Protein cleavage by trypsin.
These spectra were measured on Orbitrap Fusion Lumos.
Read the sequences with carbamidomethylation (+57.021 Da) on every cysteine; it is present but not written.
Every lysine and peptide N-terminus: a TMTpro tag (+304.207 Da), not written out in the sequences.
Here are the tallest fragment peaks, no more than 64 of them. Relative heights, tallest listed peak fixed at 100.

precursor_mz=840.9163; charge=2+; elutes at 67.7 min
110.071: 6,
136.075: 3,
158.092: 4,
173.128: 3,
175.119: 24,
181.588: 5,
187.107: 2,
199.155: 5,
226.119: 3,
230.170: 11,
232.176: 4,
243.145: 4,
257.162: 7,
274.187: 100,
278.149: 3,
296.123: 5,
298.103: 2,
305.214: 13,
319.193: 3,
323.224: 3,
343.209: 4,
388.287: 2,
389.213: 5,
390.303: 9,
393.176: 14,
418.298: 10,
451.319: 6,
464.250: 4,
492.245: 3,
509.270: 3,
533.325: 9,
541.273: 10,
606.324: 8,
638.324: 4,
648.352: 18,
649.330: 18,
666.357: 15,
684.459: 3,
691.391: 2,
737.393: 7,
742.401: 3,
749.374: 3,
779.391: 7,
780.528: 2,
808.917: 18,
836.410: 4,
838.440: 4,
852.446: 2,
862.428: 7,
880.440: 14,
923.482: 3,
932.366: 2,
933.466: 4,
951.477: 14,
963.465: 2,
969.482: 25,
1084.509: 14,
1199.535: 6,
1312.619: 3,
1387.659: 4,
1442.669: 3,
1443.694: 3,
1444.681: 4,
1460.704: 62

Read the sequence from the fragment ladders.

The precursor at m/z 840.9163, charge 2+, has a neutral mass of 1679.818 Da.

y ladder (C-terminus first), start = water + proton (19.018):
y1 175.119: +156.101 = R
y2 274.187: +99.068 = V
y3 389.213: +115.026 = D
Step from the final y ion to the whole peptide (MH+): 1291.61 = a stretch of undetermined residues

The b series is read from the N-terminus and starts from a proton (1.007):
b1 418.298: +417.291 = L/I with the terminal +304.21
b2 533.325: +115.027 = D
b3 648.352: +115.027 = D
b4 779.391: +131.039 = M
b5 880.440: +101.049 = T
b6 951.477: +71.037 = A

The complement of y 389.213 lies 341.14 from b 951.477: a stretch of undetermined residues

The steps fix LDDMTA{341.14}DVR, where a mass stands for residues that they leave open. Each L may be isoleucine.

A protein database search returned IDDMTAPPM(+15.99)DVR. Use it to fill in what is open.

- PPM(+15.99): calculated 341.141, observed 341.14
The peptide's calculated mass is 1679.818 Da.

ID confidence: firm
Annotated peaks: y2 = 274.187 | y9-CH4SO = 969.482 | y1 = 175.119 | b3 = 648.352 | precursor-CH4SO²⁺ = 808.917 | y6-CH4SO = 666.357 | b5 = 880.440 | b6 = 951.477 | y10-CH4SO = 1084.509 | cleaved tag = 305.214 | b1 = 418.298 | b2 = 533.325 | a1 = 390.303 | y7-CH4SO = 737.393 | b4 = 779.391 | b5-H2O = 862.428 | y2-NH3 = 257.162 | y11-CH4SO = 1199.535 | y3 = 389.213 | b6-H2O = 933.466 | y1-NH3 = 158.092 | y8-CH4SO = 838.440 | a6 = 923.482 | a5 = 852.446